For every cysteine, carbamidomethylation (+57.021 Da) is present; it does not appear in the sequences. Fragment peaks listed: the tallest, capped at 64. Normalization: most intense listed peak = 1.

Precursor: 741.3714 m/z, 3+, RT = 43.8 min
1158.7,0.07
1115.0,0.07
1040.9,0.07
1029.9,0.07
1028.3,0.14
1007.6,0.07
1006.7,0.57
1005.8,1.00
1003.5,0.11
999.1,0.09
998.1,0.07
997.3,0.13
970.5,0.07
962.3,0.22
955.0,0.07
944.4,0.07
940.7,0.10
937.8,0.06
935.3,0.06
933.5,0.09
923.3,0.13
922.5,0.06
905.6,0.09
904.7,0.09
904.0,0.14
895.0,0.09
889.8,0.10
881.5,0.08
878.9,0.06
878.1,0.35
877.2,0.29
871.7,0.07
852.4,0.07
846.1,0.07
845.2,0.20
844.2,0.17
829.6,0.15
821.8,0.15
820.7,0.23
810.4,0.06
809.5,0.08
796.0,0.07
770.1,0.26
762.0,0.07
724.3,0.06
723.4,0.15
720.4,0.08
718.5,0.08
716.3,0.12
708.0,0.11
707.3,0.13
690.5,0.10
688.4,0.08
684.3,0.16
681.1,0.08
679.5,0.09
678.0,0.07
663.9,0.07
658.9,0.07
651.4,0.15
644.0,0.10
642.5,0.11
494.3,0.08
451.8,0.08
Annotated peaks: 809.5 is y6; 770.1 is y12++; 877.2 is y14++; 933.5 is y15++; 962.3 is y16++; 1005.8 is y17++; 684.3 is b7; 707.3 is b13++; 829.6 is b15++; 820.7 is y13++ or b15-H2O++
Ranked matches:
1. VISGILTQGRCDIDEWMTK 0.99
Modified residues: only the fixed ones; Calculated mass: 2221.0871 Da; Error: +2.4 ppm; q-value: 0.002

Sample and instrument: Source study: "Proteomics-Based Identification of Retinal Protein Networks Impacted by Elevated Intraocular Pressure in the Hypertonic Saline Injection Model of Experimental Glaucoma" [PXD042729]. The sample material stems from Rattus norvegicus. Peptides were produced with trypsin as the protease. The mass spectrometer was LTQ Orbitrap Velos. Fragments were measured at unit resolution, so match them within 0.5 m/z.